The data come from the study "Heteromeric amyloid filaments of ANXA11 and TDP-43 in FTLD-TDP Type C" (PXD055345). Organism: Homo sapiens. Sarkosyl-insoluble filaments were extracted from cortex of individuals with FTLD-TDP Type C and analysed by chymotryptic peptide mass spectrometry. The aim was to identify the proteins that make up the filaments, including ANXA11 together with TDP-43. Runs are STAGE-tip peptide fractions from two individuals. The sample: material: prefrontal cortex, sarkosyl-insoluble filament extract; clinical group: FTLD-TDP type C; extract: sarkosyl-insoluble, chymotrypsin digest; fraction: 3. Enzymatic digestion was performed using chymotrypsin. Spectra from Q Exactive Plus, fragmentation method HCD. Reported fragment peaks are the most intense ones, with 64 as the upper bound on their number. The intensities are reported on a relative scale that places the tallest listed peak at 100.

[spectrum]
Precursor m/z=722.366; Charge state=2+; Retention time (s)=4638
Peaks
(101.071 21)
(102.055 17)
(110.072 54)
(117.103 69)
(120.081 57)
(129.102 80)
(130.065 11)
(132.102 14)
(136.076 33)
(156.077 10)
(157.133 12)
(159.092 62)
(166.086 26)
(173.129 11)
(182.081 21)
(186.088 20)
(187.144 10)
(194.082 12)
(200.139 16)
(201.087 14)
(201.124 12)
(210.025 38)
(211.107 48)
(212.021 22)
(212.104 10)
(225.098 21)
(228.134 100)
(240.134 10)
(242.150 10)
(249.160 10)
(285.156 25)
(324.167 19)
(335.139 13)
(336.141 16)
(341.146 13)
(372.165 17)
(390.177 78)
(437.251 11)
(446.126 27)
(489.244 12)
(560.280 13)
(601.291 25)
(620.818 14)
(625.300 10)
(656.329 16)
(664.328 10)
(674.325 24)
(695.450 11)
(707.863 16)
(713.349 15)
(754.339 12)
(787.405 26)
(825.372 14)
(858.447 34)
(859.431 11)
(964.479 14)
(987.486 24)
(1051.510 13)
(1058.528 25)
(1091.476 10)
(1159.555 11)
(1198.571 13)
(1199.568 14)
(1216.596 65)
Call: VQGTAEALNAVHSF
Confidence: confident, 99%
Modified residues: none; Formula: C63H98N18O21; Monoisotopic mass: 1442.7154 Da; Bonds covered: 11 of 13; Precursor neutral mass: 1442.717 Da
Labelled peaks:
228.134 → b2
390.177 → y3
1216.596 → y12
120.081 → imm. F
110.072 → imm. H
211.107 → b2-NH3
858.447 → y8
787.405 → y7
166.086 → y1
1058.528 → y10
285.156 → b3
987.486 → y9
674.325 → y6
225.098 → internal HS
101.071 → imm. Q
186.088 → internal QG
324.167 → internal VHS
102.055 → imm. E
372.165 → y3-H2O
200.139 → a2
201.087 → internal AE
1199.568 → y12-NH3
1198.571 → y12-H2O
560.280 → y5
489.244 → y4